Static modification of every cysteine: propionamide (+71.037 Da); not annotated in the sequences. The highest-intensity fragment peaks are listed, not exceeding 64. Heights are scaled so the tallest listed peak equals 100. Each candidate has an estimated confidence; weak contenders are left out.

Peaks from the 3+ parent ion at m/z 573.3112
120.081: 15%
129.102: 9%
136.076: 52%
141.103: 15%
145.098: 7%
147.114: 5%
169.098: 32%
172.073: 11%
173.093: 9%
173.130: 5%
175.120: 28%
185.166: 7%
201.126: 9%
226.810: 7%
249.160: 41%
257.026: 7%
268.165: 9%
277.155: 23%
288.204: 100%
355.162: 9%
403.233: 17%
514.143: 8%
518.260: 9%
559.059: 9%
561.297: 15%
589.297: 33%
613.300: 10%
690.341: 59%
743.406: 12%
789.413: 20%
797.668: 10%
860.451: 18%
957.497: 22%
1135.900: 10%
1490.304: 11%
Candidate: LYIGNLSPAVTADDLR
Confidence: very strong
Chemical formula: C76H124N20O25
Theoretical neutral mass: 1716.9046 Da
Precursor error: +4.1 ppm
Cleavages seen: 10 of 15
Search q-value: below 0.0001
Neutral mass: 1716.912 Da
Order not fixed by the main ion series: L1-Y2, I3-S7
Labelled peaks: {"y1 +R": 175.120, "y2 +L": 288.204, "y3 +D": 403.233, "y4 +D": 518.260, "y5 +A": 589.297, "y6 +T": 690.341, "y7 +V": 789.413, "y8 +A": 860.451, "y9 +P": 957.497, "b2 +LY": 277.155, "b7-H2O": 743.406, "a2": 249.160, "PA-CO internal": 141.103, "TA-CO internal": 145.098, "PA internal": 169.098, "GN internal": 172.073, "TA internal": 173.093, "LS-CO internal": 173.130, "LS internal": 201.126, "PAV internal": 268.165, "immonium Y": 136.076}

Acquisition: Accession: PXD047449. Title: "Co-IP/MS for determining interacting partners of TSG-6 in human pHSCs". The biological source of the sample is Homo sapiens. Sample details: material: primary hepatic stellate cells; treatment: recombinant His-tagged TSG-6; time: 2 h; extract: anti-His tag co-immunoprecipitation. enzyme=trypsin. The mass spectrometer used was Orbitrap Fusion, with HCD as the fragmentation method.